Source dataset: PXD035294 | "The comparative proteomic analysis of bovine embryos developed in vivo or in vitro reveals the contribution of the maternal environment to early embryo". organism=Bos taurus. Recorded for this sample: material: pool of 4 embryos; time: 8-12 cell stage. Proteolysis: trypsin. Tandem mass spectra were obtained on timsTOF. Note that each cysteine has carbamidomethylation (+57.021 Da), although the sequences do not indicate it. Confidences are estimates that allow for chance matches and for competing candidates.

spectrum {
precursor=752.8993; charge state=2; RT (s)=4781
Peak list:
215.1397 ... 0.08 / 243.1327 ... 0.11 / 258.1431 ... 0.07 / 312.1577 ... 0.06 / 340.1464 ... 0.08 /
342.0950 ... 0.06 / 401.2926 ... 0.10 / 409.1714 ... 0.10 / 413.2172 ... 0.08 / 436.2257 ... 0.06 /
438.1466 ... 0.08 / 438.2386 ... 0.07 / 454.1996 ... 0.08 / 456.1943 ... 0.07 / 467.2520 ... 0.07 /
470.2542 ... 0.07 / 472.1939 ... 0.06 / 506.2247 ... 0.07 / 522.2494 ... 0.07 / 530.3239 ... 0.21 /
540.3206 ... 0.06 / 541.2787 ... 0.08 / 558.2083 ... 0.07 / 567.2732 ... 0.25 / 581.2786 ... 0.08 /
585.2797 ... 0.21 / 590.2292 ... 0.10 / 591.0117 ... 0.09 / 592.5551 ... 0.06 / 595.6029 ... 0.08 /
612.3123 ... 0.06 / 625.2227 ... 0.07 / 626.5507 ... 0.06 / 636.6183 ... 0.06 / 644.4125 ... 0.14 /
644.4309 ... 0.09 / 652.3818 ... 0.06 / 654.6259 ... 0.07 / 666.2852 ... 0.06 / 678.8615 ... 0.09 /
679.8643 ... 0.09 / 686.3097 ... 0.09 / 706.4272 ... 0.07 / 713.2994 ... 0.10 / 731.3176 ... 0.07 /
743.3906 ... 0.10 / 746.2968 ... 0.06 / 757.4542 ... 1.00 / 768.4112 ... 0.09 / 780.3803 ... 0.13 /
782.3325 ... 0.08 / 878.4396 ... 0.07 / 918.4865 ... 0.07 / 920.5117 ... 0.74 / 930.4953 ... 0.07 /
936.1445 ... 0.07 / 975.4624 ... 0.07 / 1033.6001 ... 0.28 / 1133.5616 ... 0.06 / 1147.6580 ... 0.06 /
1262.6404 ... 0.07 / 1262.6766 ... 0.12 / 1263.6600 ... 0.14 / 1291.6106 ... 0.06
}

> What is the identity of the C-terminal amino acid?
Arginine (R).

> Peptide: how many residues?
12 amino acid residues.

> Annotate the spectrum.
215.1397 (a2), 243.1327 (b2), 340.1464 (b3-H2O), 401.2926 (y3), 454.1996 (b4-H2O), 506.2247 (DNLY internal), 530.3239 (y4), 567.2732 (b5-H2O), 585.2797 (b5), 679.8643 (y11-NH3++), 731.3176 (b6-NH3), 757.4542 (y6), 920.5117 (y7), 975.4624 (b8), 1033.6001 (y8), 1147.6580 (y9), 1262.6766 (y10)

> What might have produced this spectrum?
- ELDNLYNIEILR, 99%

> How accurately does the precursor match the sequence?
Since the calculated m/z is 752.9039, the error works out to -6.2 ppm.

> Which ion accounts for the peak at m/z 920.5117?
The ion at m/z 920.5117 is y7, corresponding to the last 7 residues (YNIEILR), charge 1+.

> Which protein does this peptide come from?
Borealin (CDCA8, A4IFM5), residues 50 to 61.

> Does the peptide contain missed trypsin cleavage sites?
None present.